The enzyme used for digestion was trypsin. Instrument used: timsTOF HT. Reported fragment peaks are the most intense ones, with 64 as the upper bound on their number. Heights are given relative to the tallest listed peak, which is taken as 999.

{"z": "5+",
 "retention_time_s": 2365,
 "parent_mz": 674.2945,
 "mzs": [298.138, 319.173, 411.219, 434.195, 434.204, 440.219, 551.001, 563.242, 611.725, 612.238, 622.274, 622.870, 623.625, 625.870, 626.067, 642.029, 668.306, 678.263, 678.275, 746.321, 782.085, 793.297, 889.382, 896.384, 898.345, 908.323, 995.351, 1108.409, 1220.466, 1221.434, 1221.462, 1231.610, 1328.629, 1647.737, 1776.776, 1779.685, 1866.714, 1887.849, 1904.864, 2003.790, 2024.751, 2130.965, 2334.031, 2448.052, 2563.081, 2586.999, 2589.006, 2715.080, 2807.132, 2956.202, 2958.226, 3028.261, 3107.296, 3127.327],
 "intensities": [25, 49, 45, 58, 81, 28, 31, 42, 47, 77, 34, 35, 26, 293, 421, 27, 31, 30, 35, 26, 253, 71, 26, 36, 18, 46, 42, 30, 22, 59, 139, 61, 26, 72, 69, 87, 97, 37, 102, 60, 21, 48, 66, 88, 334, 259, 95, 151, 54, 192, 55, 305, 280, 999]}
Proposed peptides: {"EIPAELKPENQDHSADDEKPESDDDEDSGR": 0.99}
Mods: none; Chemical formula: C135H207N39O62; Theoretical neutral mass: 3366.4244 Da; Intensity explained: 44%; Bond coverage: 16 of 29; Measured neutral mass: 3366.436 Da; Order not shown by the fragments: E1-I2, E5-L6, P8-D12, A15-K19, P20-E21, S28-R30
Peak assignments: y3 (319.173), y4 (434.195), y5 (563.242), y6 (678.263), y7 (793.297), y8 (908.323), y9 (995.351), y11 (1221.462), y16 (1779.685), y17 (1866.714), y18 (2003.790), y23 (2586.999), y24 (2715.080), y27 (3028.261), y28^5 (625.870), b4 (411.219), y28-H2O (3107.296), int. PAE (298.138), y28^5 iso1 (626.067)